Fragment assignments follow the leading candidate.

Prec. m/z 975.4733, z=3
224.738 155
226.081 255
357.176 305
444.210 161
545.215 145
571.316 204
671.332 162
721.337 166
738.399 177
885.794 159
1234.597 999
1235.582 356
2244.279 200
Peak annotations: 1234.597 = y11, 357.176 = b3, 444.210 = b4, 671.332 = b6, 226.081 = b2-H2O
Ranking:
#1 (+42.01)-SNLSNIDLTNNIDSFPYGSIDEIQGR - tentative, 60%
Measured neutral mass: 2923.398 Da

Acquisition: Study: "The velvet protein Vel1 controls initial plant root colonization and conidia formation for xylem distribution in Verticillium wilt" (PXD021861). organism=Verticillium dahliae JR2. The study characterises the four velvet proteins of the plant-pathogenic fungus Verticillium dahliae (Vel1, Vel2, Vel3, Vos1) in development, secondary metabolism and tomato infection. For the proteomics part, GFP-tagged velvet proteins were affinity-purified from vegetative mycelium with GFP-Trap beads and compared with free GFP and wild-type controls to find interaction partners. Recorded for this sample: strain: JR2; material: mycelium; medium: potato dextrose medium; time: 72 h growth; extract: GFP-Trap affinity pull-down. The enzyme used for digestion was trypsin. Tandem mass spectra were obtained on Q Exactive HF. Where isotope peaks gave a fragment's charge, it was converted to its singly charged m/z.